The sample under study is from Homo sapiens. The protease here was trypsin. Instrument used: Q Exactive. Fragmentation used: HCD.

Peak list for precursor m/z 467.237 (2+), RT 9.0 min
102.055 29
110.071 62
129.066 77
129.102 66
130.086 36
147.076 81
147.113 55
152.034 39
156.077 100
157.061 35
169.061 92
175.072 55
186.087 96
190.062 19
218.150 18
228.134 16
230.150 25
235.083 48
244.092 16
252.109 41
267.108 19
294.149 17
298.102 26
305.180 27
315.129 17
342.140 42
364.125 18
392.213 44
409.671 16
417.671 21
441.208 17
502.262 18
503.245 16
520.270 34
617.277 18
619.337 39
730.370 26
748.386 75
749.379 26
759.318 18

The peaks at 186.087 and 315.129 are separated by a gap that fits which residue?
Observed difference: 129.042. Matching residue: glutamate (E). Residue mass: 129.043.

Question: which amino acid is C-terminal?
Lysine, written K.

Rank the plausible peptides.
GQEVQSSAK
Assignment confidence: secure, 99%

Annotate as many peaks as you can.
- y1, 147.113
- y2, 218.150
- y3, 305.180
- y4, 392.213
- y5, 520.270
- y6, 619.337
- y7, 748.386
- b2, 186.087
- b3, 315.129
- y1-H2O, 129.102
- y1-NH3, 130.086
- y5-H2O, 502.262
- y5-NH3, 503.245
- y7-H2O, 730.370
- b2-NH3, 169.061
- b3-NH3, 298.102
- internal SS-CO, 147.076
- internal SS-H2O, 157.061
- internal SS, 175.072
- internal VQ, 228.134
- immonium E, 102.055

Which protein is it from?
Keratin, type I cytoskeletal 9 (KRT9, P35527), residues 360 to 368.